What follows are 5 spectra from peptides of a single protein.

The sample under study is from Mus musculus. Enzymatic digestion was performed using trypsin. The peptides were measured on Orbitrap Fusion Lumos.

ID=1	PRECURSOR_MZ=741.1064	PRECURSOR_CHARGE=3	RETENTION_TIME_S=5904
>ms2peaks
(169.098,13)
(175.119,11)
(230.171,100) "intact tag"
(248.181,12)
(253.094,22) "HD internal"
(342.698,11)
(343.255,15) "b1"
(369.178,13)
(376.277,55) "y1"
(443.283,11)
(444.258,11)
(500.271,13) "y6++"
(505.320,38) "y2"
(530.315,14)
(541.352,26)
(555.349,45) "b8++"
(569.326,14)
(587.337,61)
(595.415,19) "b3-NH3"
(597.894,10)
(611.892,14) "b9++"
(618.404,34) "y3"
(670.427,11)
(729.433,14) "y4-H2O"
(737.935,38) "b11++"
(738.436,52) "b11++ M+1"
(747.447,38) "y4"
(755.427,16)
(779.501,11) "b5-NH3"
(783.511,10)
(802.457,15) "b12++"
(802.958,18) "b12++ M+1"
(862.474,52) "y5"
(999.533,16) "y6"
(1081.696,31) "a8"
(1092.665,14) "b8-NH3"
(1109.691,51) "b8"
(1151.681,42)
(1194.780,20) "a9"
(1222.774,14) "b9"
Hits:
#1 (tmt)-LLRPSLAELHDELEK(tmt) [0.99]

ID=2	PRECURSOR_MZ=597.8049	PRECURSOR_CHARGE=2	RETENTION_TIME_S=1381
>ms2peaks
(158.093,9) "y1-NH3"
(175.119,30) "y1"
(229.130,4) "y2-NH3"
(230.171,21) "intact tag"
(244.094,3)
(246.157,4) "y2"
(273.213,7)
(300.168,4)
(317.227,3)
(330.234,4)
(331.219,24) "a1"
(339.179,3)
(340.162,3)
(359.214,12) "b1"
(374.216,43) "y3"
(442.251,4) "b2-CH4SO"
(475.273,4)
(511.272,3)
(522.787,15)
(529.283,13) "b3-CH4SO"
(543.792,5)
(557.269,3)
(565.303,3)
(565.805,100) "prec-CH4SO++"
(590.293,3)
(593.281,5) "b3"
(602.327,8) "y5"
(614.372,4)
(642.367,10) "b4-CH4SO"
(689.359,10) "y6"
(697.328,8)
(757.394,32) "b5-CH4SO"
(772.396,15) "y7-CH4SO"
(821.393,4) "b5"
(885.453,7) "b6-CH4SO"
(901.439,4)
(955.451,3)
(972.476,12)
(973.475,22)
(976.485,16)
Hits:
#1 (tmt)-EM(ox)SIDQAR [0.99]

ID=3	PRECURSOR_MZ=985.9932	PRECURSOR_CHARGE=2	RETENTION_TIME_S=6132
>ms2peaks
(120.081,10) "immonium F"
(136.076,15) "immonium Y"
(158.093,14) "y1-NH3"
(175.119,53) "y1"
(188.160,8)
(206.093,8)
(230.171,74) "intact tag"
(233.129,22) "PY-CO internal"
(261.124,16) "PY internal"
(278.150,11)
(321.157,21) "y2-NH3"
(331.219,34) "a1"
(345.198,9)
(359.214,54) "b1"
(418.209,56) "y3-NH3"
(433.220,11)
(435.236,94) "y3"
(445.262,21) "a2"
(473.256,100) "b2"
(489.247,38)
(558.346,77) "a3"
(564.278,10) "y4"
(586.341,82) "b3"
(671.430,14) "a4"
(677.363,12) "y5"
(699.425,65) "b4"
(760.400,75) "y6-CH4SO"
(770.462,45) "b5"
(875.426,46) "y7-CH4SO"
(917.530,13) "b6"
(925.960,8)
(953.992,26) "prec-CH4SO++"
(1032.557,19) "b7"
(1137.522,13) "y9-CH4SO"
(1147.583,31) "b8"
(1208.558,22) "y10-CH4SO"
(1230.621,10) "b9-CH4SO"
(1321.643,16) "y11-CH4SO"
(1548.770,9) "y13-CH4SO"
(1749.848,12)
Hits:
#1 (tmt)-ENIIAFDDM(ox)IEPYR [0.99]

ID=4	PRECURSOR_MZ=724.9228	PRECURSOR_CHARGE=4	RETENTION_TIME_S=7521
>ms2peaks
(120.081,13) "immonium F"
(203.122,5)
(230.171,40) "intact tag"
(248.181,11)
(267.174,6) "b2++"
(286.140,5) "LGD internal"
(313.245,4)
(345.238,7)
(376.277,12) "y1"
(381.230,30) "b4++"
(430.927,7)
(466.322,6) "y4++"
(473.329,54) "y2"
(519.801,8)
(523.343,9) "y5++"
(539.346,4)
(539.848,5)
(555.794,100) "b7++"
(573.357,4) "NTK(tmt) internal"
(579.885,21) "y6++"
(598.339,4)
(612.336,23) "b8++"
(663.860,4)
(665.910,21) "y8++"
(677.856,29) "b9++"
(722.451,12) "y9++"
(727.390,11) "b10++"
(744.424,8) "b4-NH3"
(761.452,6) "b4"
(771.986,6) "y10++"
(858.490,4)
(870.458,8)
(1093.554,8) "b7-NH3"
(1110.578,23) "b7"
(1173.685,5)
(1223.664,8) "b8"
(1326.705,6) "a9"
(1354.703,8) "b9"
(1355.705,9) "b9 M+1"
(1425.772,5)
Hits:
#1 (tmt)-FRIDFSDIMVLGDINTK(tmt)PK(tmt) [0.99]

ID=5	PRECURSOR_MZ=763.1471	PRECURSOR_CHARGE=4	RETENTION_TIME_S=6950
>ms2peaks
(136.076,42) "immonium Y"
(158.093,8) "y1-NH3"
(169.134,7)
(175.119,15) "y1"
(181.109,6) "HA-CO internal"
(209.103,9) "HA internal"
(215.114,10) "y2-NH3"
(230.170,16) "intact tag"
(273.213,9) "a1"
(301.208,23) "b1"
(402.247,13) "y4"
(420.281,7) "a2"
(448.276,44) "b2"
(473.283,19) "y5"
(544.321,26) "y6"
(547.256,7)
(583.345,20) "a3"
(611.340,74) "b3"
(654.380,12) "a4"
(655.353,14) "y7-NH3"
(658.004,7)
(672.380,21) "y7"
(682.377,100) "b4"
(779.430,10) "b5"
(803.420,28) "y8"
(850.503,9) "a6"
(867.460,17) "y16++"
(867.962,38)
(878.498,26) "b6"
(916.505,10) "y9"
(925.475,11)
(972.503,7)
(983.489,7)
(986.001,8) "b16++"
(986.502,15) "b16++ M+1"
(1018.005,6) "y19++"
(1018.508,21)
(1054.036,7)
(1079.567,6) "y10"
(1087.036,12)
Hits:
#1 (tmt)-AFYAPVHADDLREGAQYLMQAAGLGR [0.99]

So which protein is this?
Solute carrier family 12 member 2 (Slc12a2, P55012).

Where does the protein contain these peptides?
LLRPSLAELHDELEK (231-245), EMSIDQAR (827-834), AFYAPVHADDLREGAQYLMQAAGLGR (846-871), FRIDFSDIMVLGDINTKPK (1072-1090), ENIIAFDDMIEPYR (1092-1105).

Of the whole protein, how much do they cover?
covered=82; length=1205 residues; coverage=7%